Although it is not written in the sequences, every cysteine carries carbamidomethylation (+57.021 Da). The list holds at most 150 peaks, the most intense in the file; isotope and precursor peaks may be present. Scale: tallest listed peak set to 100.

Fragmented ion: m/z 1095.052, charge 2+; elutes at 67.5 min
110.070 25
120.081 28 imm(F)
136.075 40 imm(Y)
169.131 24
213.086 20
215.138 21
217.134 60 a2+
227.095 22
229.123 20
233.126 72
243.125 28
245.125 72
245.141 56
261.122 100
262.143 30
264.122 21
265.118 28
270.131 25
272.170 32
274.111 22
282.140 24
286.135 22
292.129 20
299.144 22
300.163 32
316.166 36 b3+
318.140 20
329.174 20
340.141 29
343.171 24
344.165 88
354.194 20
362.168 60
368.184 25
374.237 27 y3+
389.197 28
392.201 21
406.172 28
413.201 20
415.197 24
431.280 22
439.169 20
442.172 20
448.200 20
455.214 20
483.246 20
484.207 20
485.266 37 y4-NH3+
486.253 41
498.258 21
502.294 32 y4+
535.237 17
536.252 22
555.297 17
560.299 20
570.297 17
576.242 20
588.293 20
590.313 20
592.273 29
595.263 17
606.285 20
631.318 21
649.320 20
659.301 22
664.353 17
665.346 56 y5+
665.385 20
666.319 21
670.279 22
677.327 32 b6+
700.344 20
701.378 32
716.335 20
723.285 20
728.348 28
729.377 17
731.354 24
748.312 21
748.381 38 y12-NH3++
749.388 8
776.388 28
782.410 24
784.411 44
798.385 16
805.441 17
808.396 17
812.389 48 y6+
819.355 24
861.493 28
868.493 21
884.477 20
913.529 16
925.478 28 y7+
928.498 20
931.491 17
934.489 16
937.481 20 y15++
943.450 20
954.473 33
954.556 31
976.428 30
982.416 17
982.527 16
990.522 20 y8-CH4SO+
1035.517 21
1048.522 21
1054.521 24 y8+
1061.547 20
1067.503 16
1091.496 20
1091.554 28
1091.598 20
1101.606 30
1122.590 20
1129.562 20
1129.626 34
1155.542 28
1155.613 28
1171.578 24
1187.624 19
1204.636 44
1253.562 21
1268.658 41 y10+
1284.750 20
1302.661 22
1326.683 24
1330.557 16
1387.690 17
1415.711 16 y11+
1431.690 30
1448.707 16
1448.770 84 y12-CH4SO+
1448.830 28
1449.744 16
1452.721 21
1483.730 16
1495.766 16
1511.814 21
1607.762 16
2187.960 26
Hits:
  LMAPYTPFLTELM(ox)YQNLK	90%
Source protein: Isoleucine--tRNA ligase, cytoplasmic (Iars1, Q8BU30)
Position in protein: 768-785
Precursor neutral mass: 2188.089 Da

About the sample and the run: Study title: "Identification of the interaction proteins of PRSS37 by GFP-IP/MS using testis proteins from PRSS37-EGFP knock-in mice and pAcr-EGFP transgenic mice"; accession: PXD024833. The sample analysed here came from Mus musculus. The sample: material: testis; genotype: PRSS37-EGFP knock-in heterozygous; extract: anti-GFP immunoprecipitation. The proteins were cleaved with trypsin. The experiment used TripleTOF 5600 as its mass spectrometer.